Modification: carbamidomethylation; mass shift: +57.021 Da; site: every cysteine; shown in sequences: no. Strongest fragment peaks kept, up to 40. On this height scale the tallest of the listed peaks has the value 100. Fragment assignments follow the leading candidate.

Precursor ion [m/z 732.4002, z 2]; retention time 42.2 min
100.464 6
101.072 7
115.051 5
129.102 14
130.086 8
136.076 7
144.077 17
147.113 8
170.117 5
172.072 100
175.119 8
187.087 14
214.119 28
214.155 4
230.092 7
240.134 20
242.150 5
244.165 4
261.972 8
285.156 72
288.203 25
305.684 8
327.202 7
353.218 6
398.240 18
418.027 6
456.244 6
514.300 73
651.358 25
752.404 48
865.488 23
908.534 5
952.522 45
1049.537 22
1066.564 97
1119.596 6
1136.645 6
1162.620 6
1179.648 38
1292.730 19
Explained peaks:
- y1 +R, 175.119
- y2 +I, 288.203
- y4 +PE, 514.300
- y5 +H, 651.358
- y6 +T, 752.404
- y7 +I, 865.488
- y8 +S, 952.522
- y9 +N, 1066.564
- y10 +L, 1179.648
- y11 +L, 1292.730
- b1 +[Carbamyl]-Q, 172.072
- b2 +L, 285.156
- b3 +L, 398.240
- y9-NH3, 1049.537
- y10-NH3, 1162.620
- a1, 144.077
- imm(Q), 101.072
Candidates:
1. [Carbamyl]-QLLNSITHPEIR (prob. 90%)
Modified residues: carbamylation on the N-terminus; Formula: C63H106N20O20; Theoretical neutral mass: 1462.7892 Da; Error: -2.3 ppm; Explained intensity: 77%; Cleavages seen: 10 of 11; Observed mass: 1462.786 Da; Residues whose order the peaks leave open: P9-E10

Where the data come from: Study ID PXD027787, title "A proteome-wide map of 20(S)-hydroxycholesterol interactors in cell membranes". The analysed material came from Mus musculus. Conditions of this sample: strain: NIH3T3; material: cell lysate; extract: biotinylated 20(S)-hydroxycholesterol probe pulldown. The protease here was trypsin. Fragmented by HCD.